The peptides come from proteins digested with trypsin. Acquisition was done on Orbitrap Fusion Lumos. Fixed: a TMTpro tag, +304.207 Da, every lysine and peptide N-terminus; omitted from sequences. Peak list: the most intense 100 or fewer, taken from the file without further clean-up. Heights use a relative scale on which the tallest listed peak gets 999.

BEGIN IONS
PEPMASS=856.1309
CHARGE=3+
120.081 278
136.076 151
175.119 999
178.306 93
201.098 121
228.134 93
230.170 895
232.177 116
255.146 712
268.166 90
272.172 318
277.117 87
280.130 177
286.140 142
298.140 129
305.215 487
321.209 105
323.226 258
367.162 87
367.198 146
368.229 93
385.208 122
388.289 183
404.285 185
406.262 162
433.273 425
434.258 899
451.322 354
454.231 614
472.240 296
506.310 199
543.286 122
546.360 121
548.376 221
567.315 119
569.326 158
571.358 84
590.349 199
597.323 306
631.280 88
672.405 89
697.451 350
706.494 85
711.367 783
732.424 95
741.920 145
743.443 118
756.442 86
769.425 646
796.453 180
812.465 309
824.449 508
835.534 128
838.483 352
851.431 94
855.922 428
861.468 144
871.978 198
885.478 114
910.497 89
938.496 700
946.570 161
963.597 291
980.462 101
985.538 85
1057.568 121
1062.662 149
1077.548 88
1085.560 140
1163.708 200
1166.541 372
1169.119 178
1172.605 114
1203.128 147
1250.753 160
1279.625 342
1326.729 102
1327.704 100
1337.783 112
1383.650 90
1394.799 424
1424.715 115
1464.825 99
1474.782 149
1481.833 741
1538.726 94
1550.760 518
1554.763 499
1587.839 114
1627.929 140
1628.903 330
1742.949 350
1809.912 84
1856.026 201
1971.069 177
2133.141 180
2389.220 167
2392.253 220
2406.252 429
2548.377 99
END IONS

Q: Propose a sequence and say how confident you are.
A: {"EYNLNFSGSSTVQEVKR": "99%"}

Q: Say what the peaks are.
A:
120.081  immonium F
136.076  immonium Y
175.119  y1+
305.215  cleaved tag
406.262  a1+
434.258  b1+
569.326  a2+
597.323  b2+
706.494  y3+
711.367  b3+
732.424  y11-H2O++
796.453  a4+
824.449  b4+
835.534  y4+
871.978  y13++
910.497  a5+
938.496  b5+
946.570  y5-NH3+
963.597  y5+
985.538  y15++
1057.568  a6+
1062.662  y6+
1085.560  b6+
1163.708  y7+
1172.605  b7+
1250.753  y8+
1337.783  y9+
1394.799  y10+
1481.833  y11+
1628.903  y12+
1742.949  y13+
1856.026  y14+
2133.141  y16+
2392.253  b16+

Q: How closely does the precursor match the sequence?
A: Theory gives m/z 856.1301; the error is then +1.0 ppm.

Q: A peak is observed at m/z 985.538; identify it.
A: The peak at m/z 985.538 comes from y15++, that is, the last 15 residues (NLNFSGSSTVQEVKR), charge 2+.